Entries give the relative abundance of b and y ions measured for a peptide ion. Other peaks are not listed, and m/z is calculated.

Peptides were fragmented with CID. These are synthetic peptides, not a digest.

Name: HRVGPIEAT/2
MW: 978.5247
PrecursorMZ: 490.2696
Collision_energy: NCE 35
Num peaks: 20
191.103 1 y2
225.632 1 b4++
274.159 1 b5++
294.167 8 b2
320.145 1 y3
330.701 6 b6++
393.236 3 b3
395.222 45 b7++
421.740 3 y8++
430.741 100 b8++
433.229 1 y4
450.257 3 b4
530.282 1 y5
547.310 1 b5
587.304 1 y6
660.394 11 b6
686.372 5 y7
789.437 7 b7
842.473 2 y8
860.474 3 b8

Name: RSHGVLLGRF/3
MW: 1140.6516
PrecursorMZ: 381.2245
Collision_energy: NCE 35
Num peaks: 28
122.574 1 b2++
161.597 1 y2++
166.086 4 y1
219.614 29 b4++
244.140 3 b2
246.650 8 y4++
269.148 91 b5++
303.192 25 y5++
322.187 2 y2
325.690 70 b6++
379.209 1 y3
381.199 1 b3
381.237 1 y7++
382.232 1 b7++
410.743 1 b8++
438.221 45 b4
449.767 3 y8++
488.794 3 b9++
492.293 100 y4
493.283 26 y9++
537.289 62 b5
605.377 91 y5
650.373 18 b6
704.445 3 y6
761.467 4 y7
763.457 1 b7
898.526 1 y8
985.558 1 y9

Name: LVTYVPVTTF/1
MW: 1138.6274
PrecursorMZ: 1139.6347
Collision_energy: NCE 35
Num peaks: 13
368.182 2 y3
467.250 1 y4
477.271 3 b4
564.303 100 y5
576.339 11 b5
663.371 6 y6
673.392 5 b6
772.460 13 b7
826.435 4 y7
873.508 13 b8
927.482 4 y8
974.556 21 b9
1026.551 1 y9